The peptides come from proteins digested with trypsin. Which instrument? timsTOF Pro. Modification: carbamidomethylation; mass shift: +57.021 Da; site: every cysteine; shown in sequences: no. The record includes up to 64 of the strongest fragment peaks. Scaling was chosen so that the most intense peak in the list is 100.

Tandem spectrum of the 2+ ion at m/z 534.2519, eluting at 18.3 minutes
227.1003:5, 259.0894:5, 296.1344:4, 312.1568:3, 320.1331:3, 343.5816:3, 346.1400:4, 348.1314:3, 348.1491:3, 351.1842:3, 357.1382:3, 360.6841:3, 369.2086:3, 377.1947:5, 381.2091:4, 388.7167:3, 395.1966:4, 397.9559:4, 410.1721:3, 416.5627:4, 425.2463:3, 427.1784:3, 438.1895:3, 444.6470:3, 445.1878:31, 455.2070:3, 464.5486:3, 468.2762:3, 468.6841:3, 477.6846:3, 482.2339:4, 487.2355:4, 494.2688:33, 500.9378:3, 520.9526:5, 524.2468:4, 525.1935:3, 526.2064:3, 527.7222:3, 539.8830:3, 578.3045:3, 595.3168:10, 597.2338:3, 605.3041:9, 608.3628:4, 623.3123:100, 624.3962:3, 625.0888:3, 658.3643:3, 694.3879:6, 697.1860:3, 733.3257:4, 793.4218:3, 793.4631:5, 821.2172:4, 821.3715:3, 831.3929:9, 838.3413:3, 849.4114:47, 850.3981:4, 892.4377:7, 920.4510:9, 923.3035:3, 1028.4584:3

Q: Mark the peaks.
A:
mz,ion
348.1314,y3
445.1878,y4
296.1344,b3
395.1966,b4
494.2688,b5
623.3123,b6
312.1568,b6(2+)
360.6841,b7(2+)
849.4114,b8
920.4510,b9
427.1784,y4-H2O
377.1947,b4-H2O
605.3041,b6-H2O
831.3929,b8-H2O
595.3168,a6
227.1003,internal EP
455.2070,internal VEPE

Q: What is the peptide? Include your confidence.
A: HGTVVEPEAE (near certain, 99%)

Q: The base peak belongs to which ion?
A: mz=623.3123; ion=b6; description=the first 6 residues (HGTVVE), charge 1+